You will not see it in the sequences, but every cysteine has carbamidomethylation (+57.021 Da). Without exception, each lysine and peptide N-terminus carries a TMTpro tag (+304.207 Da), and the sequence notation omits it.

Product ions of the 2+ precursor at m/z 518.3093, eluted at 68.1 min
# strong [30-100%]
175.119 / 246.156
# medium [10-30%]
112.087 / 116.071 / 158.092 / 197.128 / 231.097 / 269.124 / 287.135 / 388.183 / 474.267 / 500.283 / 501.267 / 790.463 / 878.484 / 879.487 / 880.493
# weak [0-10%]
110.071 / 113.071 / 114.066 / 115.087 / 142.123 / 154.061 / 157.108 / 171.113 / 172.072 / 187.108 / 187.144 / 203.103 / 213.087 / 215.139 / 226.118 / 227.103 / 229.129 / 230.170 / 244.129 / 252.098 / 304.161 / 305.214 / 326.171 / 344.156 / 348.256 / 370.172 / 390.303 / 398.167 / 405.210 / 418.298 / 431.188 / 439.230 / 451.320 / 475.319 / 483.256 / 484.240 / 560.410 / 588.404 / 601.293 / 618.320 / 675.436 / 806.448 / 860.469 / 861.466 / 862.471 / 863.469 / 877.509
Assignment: IGLSDAR - high
Molecular formula: C38[13C]7H79N11[15N]2O14; Explained intensity: 47%; Cleavages seen: 6 of 6; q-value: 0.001; Source protein: Polymerase delta-interacting protein 3 (POLDIP3, Q9BY77); Residues: 60-66; Observed mass: 1034.604 Da; Residues the ladder does not order: none
Labelled peaks:
imm(R-NH3)	112.09
y1-H2O	157.11
y1-NH3	158.09
internal GL	171.11
y1	175.12
y2-NH3	229.13
y2	246.16
tag ion	305.21
y3-NH3	344.16
a1	390.30
b1	418.30
y4-NH3	431.19
b2	475.32
a3	560.41
b3	588.40
y6-NH3	601.29
y6	618.32
b4	675.44
b5	790.46

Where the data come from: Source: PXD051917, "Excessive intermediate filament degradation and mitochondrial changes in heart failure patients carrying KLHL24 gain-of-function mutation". The sample was prepared from Homo sapiens. The study asks how a gain-of-function mutation in the ubiquitin ligase adaptor KLHL24 causes heart failure. It compares patient-derived induced pluripotent stem cell cardiomyocytes carrying the mutation with gene-repaired isogenic controls by TMT proteomics, and patient left ventricle tissue with control tissue by label-free proteomics. The proteins were cleaved with trypsin. Fragmentation by HCD; spectra measured on Orbitrap Exploris 480.